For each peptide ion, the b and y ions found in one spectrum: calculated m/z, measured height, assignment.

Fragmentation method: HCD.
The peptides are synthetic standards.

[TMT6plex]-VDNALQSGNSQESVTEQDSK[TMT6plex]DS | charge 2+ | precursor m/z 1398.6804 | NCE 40
```text
329.239=35 [b1]
444.266=100 [b2]
558.308=74 [b3]
578.335=21 [y3]
629.346=86 [b4]
665.367=66 [y4]
742.430=50 [b5]
780.394=16 [y5]
870.488=29 [b6]
908.452=11 [y6]
957.520=8 [b7]
1014.542=5 [b8]
1037.495=6 [y7]
1128.585=6 [b9]
1138.542=12 [y8]
1215.617=2 [b10]
1237.611=3 [y9]
1324.643=5 [y10]
1343.675=2 [b11]
```

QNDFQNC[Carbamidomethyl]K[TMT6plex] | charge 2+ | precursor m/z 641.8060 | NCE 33
```text
243.109=21 [b2]
358.136=20 [b3]
376.276=49 [y1]
505.204=9 [b4]
536.306=56 [y2]
650.349=100 [y3]
778.408=55 [y4]
925.476=19 [y5]
1040.503=12 [y6]
```

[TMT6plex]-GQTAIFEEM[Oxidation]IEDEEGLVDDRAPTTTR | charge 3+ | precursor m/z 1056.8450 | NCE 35
```text
175.119=33 [y1]
276.167=4 [y2]
287.192=11 [b1]
377.214=5 [y3]
401.730=79 [y7++]
415.250=19 [b2]
459.244=100 [y8++]
516.298=16 [b3]
516.757=6 [y9++]
575.315=25 [y5]
587.335=49 [b4]
622.833=5 [y11++]
646.352=28 [y6]
651.344=40 [y12++]
700.419=64 [b5]
715.865=18 [y13++]
780.387=49 [y14++]
802.453=14 [y7]
837.900=14 [y15++]
847.488=28 [b6]
917.480=17 [y8]
958.963=5 [y17++]
976.530=33 [b7]
1105.573=29 [b8]
1252.608=7 [b9]
1301.681=9 [y12]
1430.723=8 [y13]
```

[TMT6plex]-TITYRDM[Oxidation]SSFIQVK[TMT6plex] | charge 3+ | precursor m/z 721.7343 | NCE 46
```text
331.218=59 [b1]
376.276=100 [y1]
432.761=12 [b5++]
444.302=47 [b2]
475.344=51 [y2]
490.274=15 [b6++]
545.350=66 [b3]
603.403=31 [y3]
708.413=26 [b4]
716.487=11 [y4]
863.555=9 [y5]
864.514=5 [b5]
950.587=9 [y6]
979.541=4 [b6]
1037.619=3 [y7]
```

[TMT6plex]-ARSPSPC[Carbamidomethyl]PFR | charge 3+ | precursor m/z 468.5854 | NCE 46
```text
175.119=100 [y1]
229.158=35 [b2++]
272.674=9 [b3++]
301.207=53 [b1]
322.187=7 [y2]
338.665=3 [y5++]
364.716=56 [b5++]
419.240=47 [y3]
457.308=8 [b2]
493.258=7 [b7++]
579.271=19 [y4]
676.324=41 [y5]
763.356=9 [y6]
860.408=14 [y7]
947.440=7 [y8]
```

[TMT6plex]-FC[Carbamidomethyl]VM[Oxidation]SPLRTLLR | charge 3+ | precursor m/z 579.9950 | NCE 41
```text
175.119=100 [y1]
288.203=7 [y2]
329.722=2 [y5++]
377.239=34 [b1]
386.264=2 [y6++]
401.287=10 [y3]
434.790=50 [y7++]
478.306=12 [y8++]
502.335=25 [y4]
537.269=73 [b2]
636.338=49 [b3]
669.349=2 [b9++]
725.891=3 [b10++]
782.433=2 [b11++]
783.373=5 [b4]
868.573=2 [y7]
870.405=3 [b5]
955.605=2 [y8]
1201.708=2 [y10]
1361.739=2 [y11]
```

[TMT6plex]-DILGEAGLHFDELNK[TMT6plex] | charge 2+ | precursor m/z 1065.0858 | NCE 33
```text
345.197=100 [b1]
376.276=79 [y1]
458.281=79 [b2]
490.319=49 [y2]
571.365=80 [b3]
603.403=48 [y3]
628.387=21 [b4]
699.367=13 [b11++]
732.445=55 [y4]
757.429=68 [b5]
828.466=48 [b6]
847.472=40 [y5]
885.488=42 [b7]
994.541=51 [y6]
1131.600=45 [y7]
1135.631=23 [b9]
1301.705=26 [y9]
1372.742=17 [y10]
1397.726=30 [b11]
1558.806=30 [y12]
```

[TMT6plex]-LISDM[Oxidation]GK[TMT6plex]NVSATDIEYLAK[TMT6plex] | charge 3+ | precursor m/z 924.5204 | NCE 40
```text
343.254=100 [b1]
376.276=79 [y1]
447.313=75 [y2]
456.338=42 [b2]
543.370=18 [b3]
560.397=45 [y3]
610.360=2 [b7++]
658.397=68 [b4]
667.381=6 [b8++]
716.915=3 [b9++]
723.460=43 [y4]
760.431=4 [b10++]
795.950=2 [b11++]
846.474=1 [b12++]
852.503=31 [y5]
955.554=4 [y13++]
960.529=3 [b14++]
965.587=31 [y6]
984.064=11 [y14++]
1025.051=5 [b15++]
1080.614=13 [y7]
1106.582=1 [b16++]
1181.661=14 [y8]
1252.699=13 [y9]
1339.731=17 [y10]
1438.799=6 [y11]
1552.842=5 [y12]
```

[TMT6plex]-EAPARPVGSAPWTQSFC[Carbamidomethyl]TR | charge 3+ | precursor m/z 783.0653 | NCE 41
```text
175.119=57 [y1]
276.167=19 [y2]
359.213=71 [b1]
377.724=24 [b5++]
430.250=100 [b2]
436.197=9 [y3]
504.295=14 [b8++]
527.303=11 [b3]
547.811=21 [b9++]
598.340=34 [b4]
631.856=17 [b11++]
670.298=30 [y5]
724.896=20 [b12++]
754.441=11 [b5]
775.420=20 [b13++]
798.356=15 [y6]
839.449=17 [b14++]
899.404=39 [y7]
994.992=17 [y18++]
1085.483=15 [y8]
1182.536=40 [y9]
1397.627=13 [y12]
1593.748=13 [y14]
```

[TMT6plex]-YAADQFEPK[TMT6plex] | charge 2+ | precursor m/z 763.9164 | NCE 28
```text
376.276=5 [y1]
393.234=24 [b1]
464.271=18 [b2]
473.328=100 [y2]
535.308=12 [b3]
602.371=10 [y3]
650.335=47 [b4]
749.440=8 [y4]
778.393=13 [b5]
877.498=19 [y5]
925.462=7 [b6]
992.525=5 [y6]
1054.504=27 [b7]
1063.562=5 [y7]
1134.599=7 [y8]
```

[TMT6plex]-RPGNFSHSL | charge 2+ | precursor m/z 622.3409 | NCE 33
```text
110.071=26 [imm(H)]
219.134=9 [y2]
327.698=3 [b4++]
356.193=20 [y3]
386.271=27 [b1]
443.225=7 [y4]
444.748=18 [b6++]
513.278=100 [b7++]
556.794=80 [b8++]
654.388=5 [b4]
801.457=4 [b5]
858.410=15 [y8]
888.489=24 [b6]
1025.548=8 [b7]
```